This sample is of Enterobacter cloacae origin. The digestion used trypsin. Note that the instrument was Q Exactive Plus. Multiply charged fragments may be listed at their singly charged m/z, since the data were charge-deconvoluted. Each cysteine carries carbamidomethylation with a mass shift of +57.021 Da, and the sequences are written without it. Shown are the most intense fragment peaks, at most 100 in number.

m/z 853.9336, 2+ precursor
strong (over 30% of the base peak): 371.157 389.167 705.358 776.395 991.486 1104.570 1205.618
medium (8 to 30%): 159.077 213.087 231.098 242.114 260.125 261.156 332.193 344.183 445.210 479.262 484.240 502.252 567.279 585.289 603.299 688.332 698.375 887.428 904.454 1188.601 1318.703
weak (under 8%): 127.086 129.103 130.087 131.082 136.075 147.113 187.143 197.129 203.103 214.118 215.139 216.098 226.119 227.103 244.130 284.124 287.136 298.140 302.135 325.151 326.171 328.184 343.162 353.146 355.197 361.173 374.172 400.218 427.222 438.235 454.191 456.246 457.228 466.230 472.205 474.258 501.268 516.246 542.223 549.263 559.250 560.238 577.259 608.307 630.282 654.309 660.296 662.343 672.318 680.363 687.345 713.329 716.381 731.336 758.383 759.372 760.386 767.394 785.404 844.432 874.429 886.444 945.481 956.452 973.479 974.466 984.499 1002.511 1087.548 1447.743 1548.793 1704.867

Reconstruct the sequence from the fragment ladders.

For precursor m/z 853.9336 and charge 2+: neutral mass 1705.853 Da.

y series | from C-terminus | start H2O + H+ (19.018):
y1 147.113: +128.095 = K
y2 261.156: +114.043 = N
y3 332.193: +71.037 = A
y4 479.262: +147.069 = F
y5 608.307: +129.045 = E
y6 705.358: +97.051 = P
y7 776.395: +71.037 = A
y8 904.454: +128.059 = Q
y9 991.486: +87.032 = S
y10 1104.570: +113.084 = L/I
y11 1205.618: +101.048 = T
y12 1318.703: +113.085 = L/I
y13 1447.743: +129.040 = E
y14 1548.793: +101.050 = T
From the final y ion to the full peptide (MH+): 158.07 = tentatively A + S, or G + T, order unknown

b ladder, read from the N-terminal end, beginning with a proton (1.007):
b2 159.077: +158.070 = tentatively A + S, or G + T, order unknown
b3 260.125: +101.048 = T
b4 389.167: +129.042 = E
b5 502.252: +113.085 = L/I
b6 603.299: +101.047 = T
b7 716.381: +113.082 = L/I
b 1002.511: +286.130 = an open gap

So far the sequence reads (158.070 Da)TELTLSQAPEFANK, with masses in place of the unread parts. Each L may be isoleucine.

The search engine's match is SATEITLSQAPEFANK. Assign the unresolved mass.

158.070 Da is SA, whose residues add up to 158.069.
Whole peptide: calculated 1705.852 Da, measured 1705.853.

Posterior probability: 99%
Peak labels: {"705.36": "y6", "991.49": "y9", "1205.62": "y11", "776.40": "y7", "371.16": "b4-H2O", "1104.57": "y10", "389.17": "b4", "479.26": "y4", "585.29": "b6-H2O", "242.11": "b3-H2O", "1318.70": "y12", "887.43": "y8-NH3", "231.10": "int(TE)", "484.24": "b5-H2O", "261.16": "y2", "904.45": "y8", "332.19": "y3", "260.13": "b3", "688.33": "y6-NH3", "603.30": "b6", "502.25": "b5", "445.21": "int(APEF)", "1188.60": "y11-NH3", "698.38": "b7-H2O", "213.09": "int(TE-H2O)", "159.08": "b2", "344.18": "int(TEI)", "374.17": "int(PEF)", "326.17": "int(TEI-H2O)", "474.26": "a5", "215.14": "int(IT)", "129.10": "y1-H2O", "559.25": "int(PEFAN)", "1002.51": "b10", "227.10": "int(PE)", "131.08": "a2", "361.17": "a4", "716.38": "b7", "974.47": "y9-NH3", "147.11": "y1", "1447.74": "y13", "687.35": "y6-H2O", "886.44": "y8-H2O", "244.13": "y2-NH3", "608.31": "y5", "759.37": "y7-NH3", "785.40": "b8-H2O", "984.50": "b10-H2O", "203.10": "int(TE-CO)", "973.48": "y9-H2O", "197.13": "int(IT-H2O)", "758.38": "y7-H2O", "400.22": "int(LSQA)", "130.09": "y1-NH3", "284.12": "int(ATE-H2O)", "287.14": "int(SQA)", "216.10": "int(SQ)", "298.14": "int(APE)", "1087.55": "y10-NH3", "1548.79": "y14", "187.14": "int(IT-CO)", "302.14": "int(ATE)"}